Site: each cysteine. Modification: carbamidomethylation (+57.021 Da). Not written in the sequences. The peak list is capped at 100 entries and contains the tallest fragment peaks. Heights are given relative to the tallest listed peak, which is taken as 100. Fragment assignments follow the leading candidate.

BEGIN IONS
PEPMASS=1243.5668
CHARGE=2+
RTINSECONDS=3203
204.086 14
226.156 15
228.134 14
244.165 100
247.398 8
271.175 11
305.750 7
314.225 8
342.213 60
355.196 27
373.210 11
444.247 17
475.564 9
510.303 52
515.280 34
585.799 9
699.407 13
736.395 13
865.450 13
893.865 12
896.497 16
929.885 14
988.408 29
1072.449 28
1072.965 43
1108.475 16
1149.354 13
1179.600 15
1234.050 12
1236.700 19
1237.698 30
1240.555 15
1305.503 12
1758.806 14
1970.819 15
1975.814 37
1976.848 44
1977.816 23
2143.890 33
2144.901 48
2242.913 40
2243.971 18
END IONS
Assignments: y2 at 244.165 | y3 at 373.210 | y4 at 444.247 | y5 at 515.280 | y7 at 699.407 | y17 at 1975.814 | y17 2+ at 988.408 | y19 at 2143.890 | y19 2+ at 1072.449 | b3 at 271.175 | b4 at 342.213 | b6 at 510.303 | b8 at 736.395 | b9 at 865.450 | b12 at 1240.555 | b16 2+ at 893.865 | b18 at 1970.819 | y2-H2O at 226.156 | y3-H2O at 355.196 | precursor-H2O 2+ at 1234.050 | y19 iso1 at 2144.901
Ranking:
1. KAAAPAPEEEMDECEQALAAEPK via the M+1 peak | moderate
2. KAAAPAPEEEMDECEQ[Deamidated]ALAAEPK | very weak
A deamidated peptide is hard to tell from a heavier isotope of the unmodified one.
Source protein: Elongation factor 1-gamma (Eef1g, Q9D8N0); Taxon: Mus musculus; Neutral mass: 2485.119 Da (M+1 peak)

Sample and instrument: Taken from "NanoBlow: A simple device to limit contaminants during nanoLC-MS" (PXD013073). The specimen is from Mus musculus. Experimental condition: material: brain tryptic digest; dose: 100 ng peptide injected. The protease used was trypsin. The measurements used Q Exactive as the mass spectrometer and HCD for fragmentation.